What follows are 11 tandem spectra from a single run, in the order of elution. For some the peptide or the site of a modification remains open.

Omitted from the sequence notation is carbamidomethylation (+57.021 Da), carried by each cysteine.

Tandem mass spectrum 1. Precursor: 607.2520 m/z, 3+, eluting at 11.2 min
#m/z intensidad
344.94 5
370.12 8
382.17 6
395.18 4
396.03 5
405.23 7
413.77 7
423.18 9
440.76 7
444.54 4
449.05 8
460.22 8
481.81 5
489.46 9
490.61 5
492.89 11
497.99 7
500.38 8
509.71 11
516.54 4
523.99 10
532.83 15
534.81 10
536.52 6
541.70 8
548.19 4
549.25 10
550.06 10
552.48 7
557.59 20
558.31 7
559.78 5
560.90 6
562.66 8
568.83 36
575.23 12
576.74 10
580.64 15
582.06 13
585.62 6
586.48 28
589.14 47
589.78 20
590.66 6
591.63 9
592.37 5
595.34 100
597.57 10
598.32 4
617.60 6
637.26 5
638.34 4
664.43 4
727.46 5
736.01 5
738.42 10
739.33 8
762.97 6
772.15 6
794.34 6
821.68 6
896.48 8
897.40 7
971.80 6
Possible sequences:
1) SSGRNSPS[Phospho]AASTSSNDSK 45%
2) SSGRNS[Phospho]PSAASTSSNDSK 25%
3) S[Phospho]SGRNSPSAASTSSNDSK 10%
4) SS[Phospho]GRNSPSAASTSSNDSK 5%
Same sequence; the site is what is uncertain.
Fragment matches for the leading candidate:
370.12  b4-H2O or y7 2+
413.77  b9-H3PO4 2+
449.05  b10-H3PO4 2+ or y9 2+
492.89  b11-H3PO4 2+
532.83  b11-H2O 2+
541.70  b11 2+
549.25  y16 3+
550.06  y5
589.14  b6
637.26  y6
738.42  y7

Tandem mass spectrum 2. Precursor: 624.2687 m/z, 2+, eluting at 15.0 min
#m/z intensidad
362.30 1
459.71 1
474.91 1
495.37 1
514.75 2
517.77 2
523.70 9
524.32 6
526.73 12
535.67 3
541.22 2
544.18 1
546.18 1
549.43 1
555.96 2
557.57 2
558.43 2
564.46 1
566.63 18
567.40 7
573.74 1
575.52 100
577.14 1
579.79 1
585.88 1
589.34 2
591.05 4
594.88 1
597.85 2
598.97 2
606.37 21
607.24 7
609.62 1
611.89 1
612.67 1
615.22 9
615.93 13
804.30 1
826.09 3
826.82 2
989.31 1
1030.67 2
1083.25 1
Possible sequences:
1) NSGSES[Phospho]PYKAK 80%
2) NSGS[Phospho]ESPYKAK 20%
Same sequence; the site is what is uncertain.
Fragment matches for the leading candidate:
514.75  y9-H2O 2+
523.70  y9 2+
544.18  b6-H3PO4
558.43  y10-H2O 2+
575.52  p-H3PO4 2+
606.37  y5
607.24  y5 isotope
615.22  p-H2O 2+

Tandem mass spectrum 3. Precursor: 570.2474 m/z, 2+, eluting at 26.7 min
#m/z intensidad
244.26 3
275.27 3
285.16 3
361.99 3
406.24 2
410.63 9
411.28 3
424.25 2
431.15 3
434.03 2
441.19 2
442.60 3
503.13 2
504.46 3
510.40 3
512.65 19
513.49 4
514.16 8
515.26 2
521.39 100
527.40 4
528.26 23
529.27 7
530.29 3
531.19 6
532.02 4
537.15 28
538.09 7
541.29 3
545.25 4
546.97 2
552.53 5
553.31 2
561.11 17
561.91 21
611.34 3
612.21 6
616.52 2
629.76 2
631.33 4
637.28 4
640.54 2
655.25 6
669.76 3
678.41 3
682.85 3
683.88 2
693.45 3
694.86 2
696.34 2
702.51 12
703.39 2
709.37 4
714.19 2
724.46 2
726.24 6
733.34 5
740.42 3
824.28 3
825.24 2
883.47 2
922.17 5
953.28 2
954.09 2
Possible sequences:
1) WDET[Phospho]PGRAK 99%
Fragment matches:
410.63  y7-H2O 2+
514.16  b4-H3PO4
515.26  b4-H3PO4 isotope
521.39  p-H3PO4 2+
528.26  y5
529.27  y5 isotope
561.11  p-H2O 2+
612.21  b4
740.42  y7-H3PO4
824.28  b7-H3PO4
825.24  b7-H3PO4 isotope

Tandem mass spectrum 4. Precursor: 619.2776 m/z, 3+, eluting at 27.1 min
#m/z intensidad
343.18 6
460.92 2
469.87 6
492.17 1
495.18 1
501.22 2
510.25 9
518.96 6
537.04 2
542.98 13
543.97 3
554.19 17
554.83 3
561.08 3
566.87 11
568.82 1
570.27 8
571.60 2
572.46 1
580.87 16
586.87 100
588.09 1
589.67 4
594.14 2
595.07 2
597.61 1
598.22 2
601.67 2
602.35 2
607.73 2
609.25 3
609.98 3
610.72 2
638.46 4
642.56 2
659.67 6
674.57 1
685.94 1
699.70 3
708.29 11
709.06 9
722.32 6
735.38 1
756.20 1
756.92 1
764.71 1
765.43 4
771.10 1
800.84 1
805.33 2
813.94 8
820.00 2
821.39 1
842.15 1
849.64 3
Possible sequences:
1) SAAPLGRS[Phospho]PSRDAS[Phospho]PAR 85%
2) SAAPLGRSPS[Phospho]RDAS[Phospho]PAR 10%
3) SAAPLGRS[Phospho]PS[Phospho]RDASPAR 5%
Same sequence; the site is what is uncertain.
Fragment matches for the leading candidate:
343.18  y3
469.87  y9-H3PO4 2+
510.25  y4
518.96  y9 2+
542.98  y14 3+
566.87  y15 3+
580.87  b11 2+
586.87  p-H3PO4 3+
638.46  b12 2+
708.29  b14-H3PO4 2+
722.32  b8-H3PO4
813.94  y14 2+
849.64  y15 2+

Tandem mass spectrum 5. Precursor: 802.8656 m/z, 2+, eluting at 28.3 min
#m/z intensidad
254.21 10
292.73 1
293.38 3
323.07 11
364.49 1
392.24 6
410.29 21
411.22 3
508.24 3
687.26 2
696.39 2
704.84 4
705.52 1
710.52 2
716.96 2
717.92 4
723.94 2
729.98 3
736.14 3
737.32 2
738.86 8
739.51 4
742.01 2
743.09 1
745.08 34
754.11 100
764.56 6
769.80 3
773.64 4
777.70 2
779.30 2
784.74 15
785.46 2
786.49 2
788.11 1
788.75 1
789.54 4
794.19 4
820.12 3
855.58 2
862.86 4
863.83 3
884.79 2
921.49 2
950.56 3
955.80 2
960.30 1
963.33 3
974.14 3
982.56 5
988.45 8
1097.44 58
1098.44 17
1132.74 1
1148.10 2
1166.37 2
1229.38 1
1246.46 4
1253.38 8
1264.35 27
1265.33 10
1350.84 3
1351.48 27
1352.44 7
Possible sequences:
1) RPSS[Phospho]PPPPSCSSLR 70%
2) RPSSPPPPSCS[Phospho]SLR 5%
3) RPSSPPPPS[Phospho]CSSLR 5%
4) RPS[Phospho]SPPPPSCSSLR 5%
Same sequence; the site is what is uncertain.
Fragment matches for the leading candidate:
254.21  b2
323.07  b3-H2O
410.29  b4-H3PO4
411.22  b4-H3PO4 isotope
508.24  b4
754.11  p-H3PO4 2+
1097.44  y10
1098.44  y10 isotope
1166.37  y11-H3PO4
1246.46  y11-H2O
1253.38  y12-H3PO4
1264.35  y11
1265.33  y11 isotope
1351.48  y12
1352.44  y12 isotope

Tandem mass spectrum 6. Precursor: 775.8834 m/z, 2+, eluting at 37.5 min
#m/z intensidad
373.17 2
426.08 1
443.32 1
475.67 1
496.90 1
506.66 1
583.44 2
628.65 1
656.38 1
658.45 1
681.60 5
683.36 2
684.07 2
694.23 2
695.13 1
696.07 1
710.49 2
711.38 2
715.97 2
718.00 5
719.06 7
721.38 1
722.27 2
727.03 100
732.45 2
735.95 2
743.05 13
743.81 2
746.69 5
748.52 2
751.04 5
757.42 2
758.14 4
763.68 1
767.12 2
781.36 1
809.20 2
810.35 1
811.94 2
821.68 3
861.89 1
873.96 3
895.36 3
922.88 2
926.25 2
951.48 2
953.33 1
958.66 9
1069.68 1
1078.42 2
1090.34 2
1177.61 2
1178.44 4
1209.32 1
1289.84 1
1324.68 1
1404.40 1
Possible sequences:
1) SREPLQAINS[Phospho]VEK 99%
Fragment matches:
583.44  b5
727.03  p-H3PO4 2+
732.45  y12 2+
895.36  b8
1078.42  b10-H3PO4
1177.61  b11-H3PO4
1178.44  y10

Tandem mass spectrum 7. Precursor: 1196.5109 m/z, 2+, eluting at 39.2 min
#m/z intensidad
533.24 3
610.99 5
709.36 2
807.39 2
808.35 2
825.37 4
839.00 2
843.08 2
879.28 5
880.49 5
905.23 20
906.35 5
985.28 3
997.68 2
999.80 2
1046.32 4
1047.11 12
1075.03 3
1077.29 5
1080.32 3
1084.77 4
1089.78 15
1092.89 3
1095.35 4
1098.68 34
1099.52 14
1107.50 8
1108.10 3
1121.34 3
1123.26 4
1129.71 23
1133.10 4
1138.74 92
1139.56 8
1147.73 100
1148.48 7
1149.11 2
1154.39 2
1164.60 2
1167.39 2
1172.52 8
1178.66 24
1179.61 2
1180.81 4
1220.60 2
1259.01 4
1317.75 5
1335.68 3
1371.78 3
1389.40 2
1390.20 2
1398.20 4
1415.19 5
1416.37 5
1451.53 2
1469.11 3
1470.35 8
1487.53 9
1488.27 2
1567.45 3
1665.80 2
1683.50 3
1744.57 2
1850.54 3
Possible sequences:
1) [Gln->pyro-Glu]-QGGRCS[Phospho]PVPGLSSSPSGS[Phospho]PLHGK 45%
2) [Gln->pyro-Glu]-QGGRCS[Phospho]PVPGLSSS[Phospho]PSGSPLHGK 25%
3) [Gln->pyro-Glu]-QGGRCS[Phospho]PVPGLSSSPS[Phospho]GSPLHGK 5%
Same sequence; the site is what is uncertain.
Fragment matches for the leading candidate:
533.24  y5-H2O
807.39  b8-H3PO4
905.23  b8
906.35  b8 isotope
985.28  b9-NH3
1046.32  y10
1147.73  p-H3PO4 2+
1154.39  b11-H2O
1172.52  b11
1220.60  y12
1335.68  b14-H3PO4
1487.53  y15
1665.80  y17-H2O

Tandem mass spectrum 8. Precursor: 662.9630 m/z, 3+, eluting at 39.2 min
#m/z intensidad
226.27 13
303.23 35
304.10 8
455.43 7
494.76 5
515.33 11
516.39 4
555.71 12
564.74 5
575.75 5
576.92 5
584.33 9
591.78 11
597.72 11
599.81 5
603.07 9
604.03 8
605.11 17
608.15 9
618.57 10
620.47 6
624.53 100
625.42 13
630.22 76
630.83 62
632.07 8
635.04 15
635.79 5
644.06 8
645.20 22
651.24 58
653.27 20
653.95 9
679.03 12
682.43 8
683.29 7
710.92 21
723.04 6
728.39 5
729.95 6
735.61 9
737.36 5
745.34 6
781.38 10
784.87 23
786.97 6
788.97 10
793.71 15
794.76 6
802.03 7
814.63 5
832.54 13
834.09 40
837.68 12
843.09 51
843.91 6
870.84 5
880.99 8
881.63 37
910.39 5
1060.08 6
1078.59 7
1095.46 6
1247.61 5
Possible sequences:
1) KPSSS[Phospho]PDLWKVS[Phospho]PDQR 95%
Fragment matches:
226.27  b2
303.23  y2
455.43  y7 2+
515.33  y4
516.39  y4 isotope
584.33  y5-H3PO4
605.11  y9 2+ or b15 3+
620.47  y15 3+
630.22  p-H3PO4 3+
653.27  b11 2+ or y10-H2O 2+
682.43  y5
710.92  y11 2+
745.34  y12-H3PO4 2+
781.38  y6
788.97  y13-H3PO4 2+
832.54  y14-H3PO4 2+
834.09  b14-H2O 2+
837.68  y13 2+
843.09  b14 2+
880.99  y15-H3PO4 2+
881.63  y14 2+
1078.59  b9
1095.46  y8

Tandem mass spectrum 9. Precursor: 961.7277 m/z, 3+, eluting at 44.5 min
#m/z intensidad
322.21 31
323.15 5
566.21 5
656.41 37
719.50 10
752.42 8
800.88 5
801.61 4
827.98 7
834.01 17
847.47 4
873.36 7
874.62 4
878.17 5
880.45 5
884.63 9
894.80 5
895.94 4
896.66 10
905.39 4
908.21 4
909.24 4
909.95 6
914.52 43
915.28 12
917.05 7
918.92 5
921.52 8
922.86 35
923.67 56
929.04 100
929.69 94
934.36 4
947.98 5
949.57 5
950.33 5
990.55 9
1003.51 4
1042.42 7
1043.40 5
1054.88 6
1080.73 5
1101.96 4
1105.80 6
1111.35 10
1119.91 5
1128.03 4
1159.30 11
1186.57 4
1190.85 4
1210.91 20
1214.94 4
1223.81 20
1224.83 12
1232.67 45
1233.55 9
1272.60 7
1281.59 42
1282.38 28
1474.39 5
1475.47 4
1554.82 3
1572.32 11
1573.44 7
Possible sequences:
1) [Gln->pyro-Glu]-QASDEDFRTS[Phospho]QEDLRYPTDEDFR 50%
2) [Gln->pyro-Glu]-QASDEDFRT[Phospho]SQEDLRYPTDEDFR 25%
3) [Gln->pyro-Glu]-QAS[Phospho]DEDFRTSQEDLRYPTDEDFR 15%
Same sequence; the site is what is uncertain.
Fragment matches for the leading candidate:
322.21  y2
566.21  y4
656.41  y10 2+ or b11-NH3 2+
921.52  b15 2+
929.04  p-H3PO4 3+
1042.42  y8
1043.40  y8 isotope
1101.96  b18 2+
1128.03  y17 2+
1159.30  b19 2+
1223.81  b20 2+
1232.67  b21-H3PO4 2+
1272.60  b21-H2O 2+
1281.59  b21 2+
1572.32  b13
1573.44  b13 isotope

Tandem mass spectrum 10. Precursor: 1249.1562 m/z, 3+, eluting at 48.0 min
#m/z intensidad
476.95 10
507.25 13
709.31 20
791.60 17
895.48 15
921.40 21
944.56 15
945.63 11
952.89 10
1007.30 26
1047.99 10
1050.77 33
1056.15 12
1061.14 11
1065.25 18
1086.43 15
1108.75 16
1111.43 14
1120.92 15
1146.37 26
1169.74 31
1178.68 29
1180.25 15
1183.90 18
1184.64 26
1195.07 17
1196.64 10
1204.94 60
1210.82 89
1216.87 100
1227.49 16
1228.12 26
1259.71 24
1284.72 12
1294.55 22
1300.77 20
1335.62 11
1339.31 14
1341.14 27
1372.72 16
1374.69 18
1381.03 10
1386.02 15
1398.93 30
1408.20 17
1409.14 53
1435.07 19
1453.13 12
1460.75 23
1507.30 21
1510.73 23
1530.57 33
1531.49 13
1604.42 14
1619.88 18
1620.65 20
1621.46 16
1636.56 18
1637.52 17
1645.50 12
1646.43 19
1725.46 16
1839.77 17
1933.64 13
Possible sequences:
1) KRS[Phospho]SSEDDDLDVES[Phospho]DFDDASINSYSVSDGSTSR 15%
2) KRSS[Phospho]SEDDDLDVES[Phospho]DFDDASINSYSVSDGSTSR 15%
3) KRSSS[Phospho]EDDDLDVES[Phospho]DFDDASINSYSVSDGSTSR 15%
4) KRS[Phospho]SS[Phospho]EDDDLDVESDFDDASINSYSVSDGSTSR 10%
Same sequence; the site is what is uncertain.
Fragment matches for the leading candidate:
507.25  y5
709.31  y7
895.48  y9
944.56  b16-H3PO4 2+
1050.77  b17 2+
1086.43  y20-H2O 2+
1108.75  b18 2+
1195.07  b21-H3PO4 2+
1216.87  p-H3PO4 3+
1259.71  y12
1335.62  b23-H2O 2+
1372.72  y13
1381.03  y25 2+
1460.75  b25-H2O 2+
1530.57  y15
1531.49  y15 isotope
1604.42  y29 2+

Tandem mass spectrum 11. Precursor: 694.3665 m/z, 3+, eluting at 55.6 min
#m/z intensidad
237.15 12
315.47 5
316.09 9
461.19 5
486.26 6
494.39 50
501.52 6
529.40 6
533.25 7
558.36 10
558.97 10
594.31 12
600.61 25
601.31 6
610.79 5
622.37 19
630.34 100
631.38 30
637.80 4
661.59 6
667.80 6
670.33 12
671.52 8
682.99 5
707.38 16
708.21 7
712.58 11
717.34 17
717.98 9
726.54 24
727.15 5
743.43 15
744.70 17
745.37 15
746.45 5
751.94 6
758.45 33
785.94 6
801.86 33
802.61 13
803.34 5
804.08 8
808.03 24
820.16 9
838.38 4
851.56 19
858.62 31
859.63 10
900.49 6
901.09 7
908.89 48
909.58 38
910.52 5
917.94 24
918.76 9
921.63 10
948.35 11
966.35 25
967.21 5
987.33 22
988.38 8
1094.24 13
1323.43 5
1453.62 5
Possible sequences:
1) TYTLDLMQKPFLPPNFR 99%
Fragment matches:
237.15  a2
461.19  b4-H2O
494.39  y8 2+
533.25  y4
558.36  y9 2+
594.31  b5
622.37  y10 2+
630.34  y5
631.38  y5 isotope
670.33  b11 2+
707.38  b6
708.21  b6 isotope
717.34  b12-H2O 2+
726.54  b12 2+
743.43  y6
744.70  y12 2+
801.86  y13 2+
838.38  b7
858.62  y14 2+
908.89  y15 2+
966.35  b8
967.21  b8 isotope

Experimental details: The analysed material came from Mus musculus. Tissue protein extracts separated by SDS-PAGE (65 µg), gel slices digested in-gel with trypsin; phosphopeptides enriched by SCX fractionation and IMAC; LC-MS/MS on LTQ-Velos-Orbitrap. The sample: run type: fraction series; material: testis; extract: phosphopeptides, SCX-IMAC enrichment; fraction: 10. The proteins underwent trypsin digestion. The fragmentation method was CID. Expect fragment mass errors of up to 0.5 m/z.